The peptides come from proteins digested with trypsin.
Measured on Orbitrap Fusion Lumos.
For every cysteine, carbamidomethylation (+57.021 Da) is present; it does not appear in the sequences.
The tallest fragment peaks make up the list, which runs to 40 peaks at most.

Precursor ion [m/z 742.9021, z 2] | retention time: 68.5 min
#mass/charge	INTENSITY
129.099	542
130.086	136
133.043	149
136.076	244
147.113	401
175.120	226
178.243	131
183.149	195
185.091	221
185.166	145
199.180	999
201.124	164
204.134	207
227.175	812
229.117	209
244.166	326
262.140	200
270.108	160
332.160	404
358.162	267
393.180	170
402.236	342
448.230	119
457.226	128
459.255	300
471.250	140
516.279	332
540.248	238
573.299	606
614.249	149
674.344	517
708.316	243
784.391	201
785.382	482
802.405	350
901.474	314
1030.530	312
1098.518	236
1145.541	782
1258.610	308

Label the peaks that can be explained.
a2 at 199.180, b2 at 227.175, y12 at 1145.541, y7 at 573.299, y8 at 674.344, y9-NH3 at 785.382, y1 at 147.113, y9 at 802.405, y4 at 402.236, y6 at 516.279, y10 at 901.474, y5 at 459.255, internal IDE at 358.162, internal ID at 229.117, y2 at 204.134, y9-H2O at 784.391, internal ID-CO at 201.124, y1-NH3 at 130.086, internal IDEV at 457.226

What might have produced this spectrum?
1. LLIDEVQTGGGPTGK (prob. 99%)